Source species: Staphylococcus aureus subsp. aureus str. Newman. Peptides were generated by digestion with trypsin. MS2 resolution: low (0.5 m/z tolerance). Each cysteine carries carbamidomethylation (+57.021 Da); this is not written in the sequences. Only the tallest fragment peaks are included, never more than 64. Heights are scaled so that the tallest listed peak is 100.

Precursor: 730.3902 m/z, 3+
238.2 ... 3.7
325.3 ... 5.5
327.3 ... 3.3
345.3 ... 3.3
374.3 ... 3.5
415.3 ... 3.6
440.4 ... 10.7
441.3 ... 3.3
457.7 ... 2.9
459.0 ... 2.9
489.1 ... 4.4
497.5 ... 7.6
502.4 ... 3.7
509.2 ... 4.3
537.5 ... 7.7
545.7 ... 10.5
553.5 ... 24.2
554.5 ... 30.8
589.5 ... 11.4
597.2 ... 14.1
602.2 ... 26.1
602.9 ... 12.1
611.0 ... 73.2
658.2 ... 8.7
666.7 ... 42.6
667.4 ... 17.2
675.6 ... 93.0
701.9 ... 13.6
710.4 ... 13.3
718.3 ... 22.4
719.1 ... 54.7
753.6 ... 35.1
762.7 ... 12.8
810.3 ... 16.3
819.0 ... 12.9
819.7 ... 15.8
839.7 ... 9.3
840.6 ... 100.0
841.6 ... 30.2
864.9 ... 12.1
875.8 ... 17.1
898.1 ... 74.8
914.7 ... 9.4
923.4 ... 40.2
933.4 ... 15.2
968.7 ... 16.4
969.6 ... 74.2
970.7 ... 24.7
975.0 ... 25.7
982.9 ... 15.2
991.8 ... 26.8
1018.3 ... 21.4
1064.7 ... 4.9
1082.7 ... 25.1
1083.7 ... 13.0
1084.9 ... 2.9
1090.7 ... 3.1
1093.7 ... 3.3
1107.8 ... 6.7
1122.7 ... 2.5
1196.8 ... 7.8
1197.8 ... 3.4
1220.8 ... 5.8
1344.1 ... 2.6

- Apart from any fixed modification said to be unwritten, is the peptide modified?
  Yes. Modification(s): a heavy SILAC label on K2 and a heavy SILAC label on K19.

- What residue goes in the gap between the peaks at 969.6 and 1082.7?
  Delta = 113.1; match: leucine or isoleucine (L/I) (residue mass 113.1).

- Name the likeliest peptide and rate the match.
  AK[+8.0142]HPFEQFNLESSLIDAVK[+8.0142] (confidence 0.99)

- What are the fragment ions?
  325.3 y3
327.3 b3-H2O
345.3 b3
440.4 y4
441.3 y4 isotope
497.5 b8 2+
553.5 y5
554.5 b9 2+
589.5 b5
611.0 b10 2+
675.6 b11 2+
719.1 b12 2+
753.6 y7
762.7 b13 2+
819.0 b14 2+
840.6 y8
841.6 y8 isotope
875.8 b15 2+
923.4 y16 2+
933.4 b16 2+
968.7 b17 2+
969.6 y9
970.7 y9 isotope
991.8 y17 2+
1018.3 b18 2+
1064.7 y10-H2O
1082.7 y10
1083.7 y10 isotope
1090.7 b9-NH3
1107.8 b9
1196.8 y11
1197.8 y11 isotope
1220.8 b10

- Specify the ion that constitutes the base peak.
  Ion: y8. m/z: 840.6. Corresponds to the last 8 residues (SSLIDAVK), charge 1+.

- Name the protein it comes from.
  DEAD-box ATP-dependent RNA helicase CshB (cshB, A0A0H3KGR0), residues 2 to 20.

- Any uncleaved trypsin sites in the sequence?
  No, none.